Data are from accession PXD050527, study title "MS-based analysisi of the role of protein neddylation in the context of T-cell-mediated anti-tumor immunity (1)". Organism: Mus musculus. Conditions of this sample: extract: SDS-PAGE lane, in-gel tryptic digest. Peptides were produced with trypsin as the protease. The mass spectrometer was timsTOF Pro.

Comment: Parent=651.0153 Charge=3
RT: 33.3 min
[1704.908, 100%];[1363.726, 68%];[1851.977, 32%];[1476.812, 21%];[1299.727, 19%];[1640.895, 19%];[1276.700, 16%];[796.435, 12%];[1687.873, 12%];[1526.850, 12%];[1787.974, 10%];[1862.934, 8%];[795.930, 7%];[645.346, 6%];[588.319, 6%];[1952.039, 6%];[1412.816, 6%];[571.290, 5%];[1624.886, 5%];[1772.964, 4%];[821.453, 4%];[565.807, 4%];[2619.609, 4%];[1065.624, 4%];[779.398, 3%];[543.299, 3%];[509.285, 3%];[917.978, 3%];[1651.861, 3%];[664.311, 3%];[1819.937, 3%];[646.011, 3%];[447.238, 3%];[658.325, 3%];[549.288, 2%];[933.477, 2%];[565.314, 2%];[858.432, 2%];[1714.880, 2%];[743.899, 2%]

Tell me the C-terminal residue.
R (arginine).

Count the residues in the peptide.
The peptide is 16 residues long.

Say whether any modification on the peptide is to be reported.
Yes, this peptide has oxidation on M15.

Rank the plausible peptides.
1. VFNNISFLRPVDVQM[+15.9949]R [confident, 99%]

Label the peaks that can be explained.
549.29: y4+
664.31: y5+
565.31: y9++
1276.70: y10+
1363.73: y11+
1476.81: y12+
795.93: y13++
1704.91: y14+
1851.98: y15+
588.32: b5+
796.44: y7-CH4SO+
1065.62: y9-CH4SO+
1299.73: y11-CH4SO+
1412.82: y12-CH4SO+
1526.85: y13-CH4SO+
1640.90: y14-CH4SO+
1687.87: y14-NH3+
1787.97: y15-CH4SO+
917.98: y15-NH3++
571.29: b5-NH3+
658.33: b6-NH3+
645.35: parent-NH3+++

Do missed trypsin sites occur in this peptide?
Missed cleavages: none.

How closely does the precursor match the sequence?
The theoretical m/z is 651.0121, which gives an error of +4.9 ppm.

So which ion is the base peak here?
m/z 1704.908 represents y14+, namely the last 14 residues (NNISFLRPVDVQMR), charge 1+.